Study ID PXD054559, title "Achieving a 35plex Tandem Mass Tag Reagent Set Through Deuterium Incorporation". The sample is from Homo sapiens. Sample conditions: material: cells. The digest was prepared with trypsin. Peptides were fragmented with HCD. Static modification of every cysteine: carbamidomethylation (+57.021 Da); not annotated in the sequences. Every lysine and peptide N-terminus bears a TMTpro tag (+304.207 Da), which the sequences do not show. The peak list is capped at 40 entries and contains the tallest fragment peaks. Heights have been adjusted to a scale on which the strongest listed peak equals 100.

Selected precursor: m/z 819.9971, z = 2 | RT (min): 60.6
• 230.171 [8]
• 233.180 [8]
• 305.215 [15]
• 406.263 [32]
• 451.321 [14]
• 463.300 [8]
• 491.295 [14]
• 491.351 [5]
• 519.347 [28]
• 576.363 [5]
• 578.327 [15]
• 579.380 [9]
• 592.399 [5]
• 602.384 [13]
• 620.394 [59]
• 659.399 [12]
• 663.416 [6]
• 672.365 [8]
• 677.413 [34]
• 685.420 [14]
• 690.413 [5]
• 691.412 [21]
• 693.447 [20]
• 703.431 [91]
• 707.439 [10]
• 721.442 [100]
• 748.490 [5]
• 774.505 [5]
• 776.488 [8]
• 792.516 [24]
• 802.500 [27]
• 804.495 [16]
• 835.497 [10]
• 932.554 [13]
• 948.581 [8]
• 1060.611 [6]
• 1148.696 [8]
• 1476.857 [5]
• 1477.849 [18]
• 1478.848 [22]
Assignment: WSLLQQQK
Confidence: very high, 99%
Theoretical neutral mass: 1637.9750 Da | Precursor error: +2.8 ppm | Backbone bonds with an ion: 7 of 7 | Measured neutral mass: 1637.980 Da | Stretches of unproven order: none
Ion assignments:
m/z 451.32: y1
m/z 579.38: y2
m/z 707.44: y3
m/z 835.50: y4
m/z 948.58: y5
m/z 1148.70: y7
m/z 491.30: b1
m/z 578.33: b2
m/z 691.41: b3
m/z 804.50: b4
m/z 932.55: b5
m/z 1060.61: b6
m/z 690.41: y3-NH3
m/z 463.30: a1
m/z 663.42: a3
m/z 305.22: tag ion